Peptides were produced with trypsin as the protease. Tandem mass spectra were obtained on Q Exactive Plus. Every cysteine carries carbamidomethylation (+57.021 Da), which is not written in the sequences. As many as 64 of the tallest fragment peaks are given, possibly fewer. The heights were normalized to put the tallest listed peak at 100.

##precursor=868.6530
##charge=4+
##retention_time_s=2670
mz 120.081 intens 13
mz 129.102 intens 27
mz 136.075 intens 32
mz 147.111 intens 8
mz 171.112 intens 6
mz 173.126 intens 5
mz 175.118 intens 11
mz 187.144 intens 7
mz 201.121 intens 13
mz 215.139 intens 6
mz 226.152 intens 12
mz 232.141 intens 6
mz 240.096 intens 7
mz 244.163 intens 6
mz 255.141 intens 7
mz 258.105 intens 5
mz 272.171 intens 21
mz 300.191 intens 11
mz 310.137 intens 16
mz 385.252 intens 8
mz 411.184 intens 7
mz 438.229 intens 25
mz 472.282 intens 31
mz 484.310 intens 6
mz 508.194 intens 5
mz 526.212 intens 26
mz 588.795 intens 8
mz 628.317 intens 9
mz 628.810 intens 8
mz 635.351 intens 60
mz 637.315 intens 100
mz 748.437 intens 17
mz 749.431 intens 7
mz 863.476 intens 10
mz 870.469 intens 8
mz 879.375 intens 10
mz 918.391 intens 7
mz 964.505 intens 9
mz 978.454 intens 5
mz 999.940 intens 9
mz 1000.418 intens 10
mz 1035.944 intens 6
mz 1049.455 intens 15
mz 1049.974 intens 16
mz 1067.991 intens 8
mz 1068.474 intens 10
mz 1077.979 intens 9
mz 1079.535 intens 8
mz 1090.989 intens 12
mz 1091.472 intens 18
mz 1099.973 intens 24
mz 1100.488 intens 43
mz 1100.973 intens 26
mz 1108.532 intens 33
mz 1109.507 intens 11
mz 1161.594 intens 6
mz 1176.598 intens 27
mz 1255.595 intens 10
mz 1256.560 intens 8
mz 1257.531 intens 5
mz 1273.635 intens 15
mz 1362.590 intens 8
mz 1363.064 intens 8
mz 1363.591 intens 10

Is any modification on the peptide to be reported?
Yes, it carries oxidation on M15.

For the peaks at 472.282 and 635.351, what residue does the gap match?
Observed difference: 163.069. Matching residue: tyrosine (Y). Residue mass: 163.063.

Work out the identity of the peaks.
y1 at 175.118 | y2 at 272.171 | y3 at 385.252 | y4 at 472.282 | y5 at 635.351 | y6 at 748.437 | y7 at 863.476 | y8 at 964.505 | y9 at 1079.535 | y10 at 1176.598 | y10^2+ at 588.795 | y11 at 1273.635 | y11^2+ at 637.315 | y18^2+ at 1108.532 | b2 at 226.152 | b4 at 438.229 | b8 at 879.375 | b9 at 978.454 | b11 at 1256.560 | b15^2+ at 918.391 | b16^2+ at 999.940 | b17^2+ at 1049.455 | b18^2+ at 1099.973 | b23^2+ at 1362.590 | y2-NH3 at 255.141 | y11-H2O^2+ at 628.317 | y11-NH3^2+ at 628.810 | b18-H2O^2+ at 1090.989 | b18-NH3^2+ at 1091.472 | internal VT-CO at 173.126 | internal VT at 201.121 | internal PPD at 310.137 | internal TPPD at 411.184 | internal PPDTD at 526.212 | imm. F at 120.081 | imm. Y at 136.075

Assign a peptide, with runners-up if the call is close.
KPPDPDNDVYDFREM(+15.99)YVTPPDTDIYSIPR (99%)

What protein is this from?
PLASTID TRANSCRIPTIONALLY ACTIVE protein 6, chloroplastic (PTAC6, Q9XI19), residues 149 to 177; it is shared, with other genes numbering 1.